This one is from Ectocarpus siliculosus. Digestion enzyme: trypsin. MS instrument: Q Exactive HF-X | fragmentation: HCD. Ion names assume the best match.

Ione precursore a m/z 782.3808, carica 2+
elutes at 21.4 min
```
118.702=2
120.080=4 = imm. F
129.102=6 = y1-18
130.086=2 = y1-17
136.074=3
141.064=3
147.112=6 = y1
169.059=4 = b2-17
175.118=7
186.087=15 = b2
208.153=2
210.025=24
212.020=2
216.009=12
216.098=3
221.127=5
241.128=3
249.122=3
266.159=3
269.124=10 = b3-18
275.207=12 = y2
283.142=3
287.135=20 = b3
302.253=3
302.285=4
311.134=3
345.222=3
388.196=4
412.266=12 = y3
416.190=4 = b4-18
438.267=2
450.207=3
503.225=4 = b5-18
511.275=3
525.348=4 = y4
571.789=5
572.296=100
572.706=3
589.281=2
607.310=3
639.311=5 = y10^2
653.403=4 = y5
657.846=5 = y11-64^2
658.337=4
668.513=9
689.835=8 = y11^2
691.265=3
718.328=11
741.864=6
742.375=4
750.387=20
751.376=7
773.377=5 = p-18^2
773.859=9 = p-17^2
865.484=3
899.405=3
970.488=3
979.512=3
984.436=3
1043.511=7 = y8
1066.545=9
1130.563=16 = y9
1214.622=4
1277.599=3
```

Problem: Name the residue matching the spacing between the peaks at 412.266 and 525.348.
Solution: It works out to 113.082, which fits leucine or isoleucine (L/I) (residue mass 113.084).

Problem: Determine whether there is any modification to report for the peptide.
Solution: Yes, report oxidation on M8.

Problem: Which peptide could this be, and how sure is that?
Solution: ANTFSDQM(+15.99)QLHKK (prob. 99%)